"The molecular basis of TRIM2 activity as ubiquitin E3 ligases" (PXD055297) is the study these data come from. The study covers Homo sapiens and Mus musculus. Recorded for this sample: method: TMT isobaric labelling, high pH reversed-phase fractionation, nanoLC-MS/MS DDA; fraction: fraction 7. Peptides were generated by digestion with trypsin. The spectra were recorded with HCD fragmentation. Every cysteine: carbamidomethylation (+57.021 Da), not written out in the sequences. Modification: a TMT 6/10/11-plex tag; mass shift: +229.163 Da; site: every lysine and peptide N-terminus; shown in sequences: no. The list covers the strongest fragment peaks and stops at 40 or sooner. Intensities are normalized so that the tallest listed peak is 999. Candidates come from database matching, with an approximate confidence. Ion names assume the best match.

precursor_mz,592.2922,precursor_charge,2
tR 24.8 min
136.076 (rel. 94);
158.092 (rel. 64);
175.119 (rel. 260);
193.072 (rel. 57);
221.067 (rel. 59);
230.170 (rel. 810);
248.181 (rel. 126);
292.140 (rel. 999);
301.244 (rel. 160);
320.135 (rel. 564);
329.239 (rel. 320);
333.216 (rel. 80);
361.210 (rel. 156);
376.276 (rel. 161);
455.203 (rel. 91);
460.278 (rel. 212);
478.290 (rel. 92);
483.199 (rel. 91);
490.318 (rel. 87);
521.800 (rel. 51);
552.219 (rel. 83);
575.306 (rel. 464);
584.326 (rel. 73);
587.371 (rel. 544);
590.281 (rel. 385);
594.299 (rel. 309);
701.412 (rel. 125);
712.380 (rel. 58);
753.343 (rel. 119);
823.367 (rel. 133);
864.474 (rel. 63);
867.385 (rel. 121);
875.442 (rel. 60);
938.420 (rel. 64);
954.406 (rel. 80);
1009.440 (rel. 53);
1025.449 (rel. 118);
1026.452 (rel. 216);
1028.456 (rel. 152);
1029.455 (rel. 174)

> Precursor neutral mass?
Subtract 1.00728 from the m/z and multiply the result by 2: 1182.570 Da.

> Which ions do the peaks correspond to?
y(1) +R 175.119; y(5) 594.299; y(8) +GGD 823.367; b(1) +M 361.210; b(4) +GGD 590.281; b(5) +Y 753.343; b(6) +N 867.385; b(7) +A 938.420; y(1)-NH3 158.092; a(1) 333.216; immonium Y 136.076; intact tag 230.170

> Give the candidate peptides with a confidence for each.
MGGDYNAAR [99%]

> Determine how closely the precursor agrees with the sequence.
Theory gives m/z 592.2900; the error is then +3.7 ppm.